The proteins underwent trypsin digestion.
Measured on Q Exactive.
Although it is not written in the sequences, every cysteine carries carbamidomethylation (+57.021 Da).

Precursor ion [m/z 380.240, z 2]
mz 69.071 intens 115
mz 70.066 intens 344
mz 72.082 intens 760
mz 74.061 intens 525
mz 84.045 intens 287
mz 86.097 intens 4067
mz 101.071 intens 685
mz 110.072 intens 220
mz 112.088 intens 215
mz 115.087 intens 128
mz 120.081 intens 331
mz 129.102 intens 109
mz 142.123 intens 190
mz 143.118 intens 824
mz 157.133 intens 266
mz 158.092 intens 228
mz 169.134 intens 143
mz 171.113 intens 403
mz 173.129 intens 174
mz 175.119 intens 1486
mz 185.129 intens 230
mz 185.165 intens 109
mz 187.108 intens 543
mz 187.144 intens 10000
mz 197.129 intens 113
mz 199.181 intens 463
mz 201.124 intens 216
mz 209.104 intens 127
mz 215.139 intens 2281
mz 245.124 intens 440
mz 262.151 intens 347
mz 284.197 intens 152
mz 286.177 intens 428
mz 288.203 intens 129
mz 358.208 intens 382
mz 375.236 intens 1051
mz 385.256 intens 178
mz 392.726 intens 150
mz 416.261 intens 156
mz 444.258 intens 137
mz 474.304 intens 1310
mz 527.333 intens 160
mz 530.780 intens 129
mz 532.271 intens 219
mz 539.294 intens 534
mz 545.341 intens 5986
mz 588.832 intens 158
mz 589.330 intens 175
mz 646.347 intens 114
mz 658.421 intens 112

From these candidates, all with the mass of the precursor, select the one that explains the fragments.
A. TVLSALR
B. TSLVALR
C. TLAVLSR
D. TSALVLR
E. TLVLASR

C: TLAVLSR.

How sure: 0.99
Ion assignments: 175.119 is y1, 262.151 is y2, 375.236 is y3, 474.304 is y4, 545.341 is y5, 658.421 is y6, 215.139 is b2, 286.177 is b3, 158.092 is y1-NH3, 245.124 is y2-NH3, 358.208 is y3-NH3, 527.333 is y5-H2O, 197.129 is b2-H2O, 74.061 is a1, 187.144 is a2, 143.118 is AV-CO internal, 157.133 is LA-CO internal, 171.113 is AV internal, 173.129 is LS-CO internal, 185.129 is LA internal, 201.124 is LS internal, 284.197 is LAV internal, 72.082 is imm. V, 86.097 is imm. L/I, 112.088 is imm. R-NH3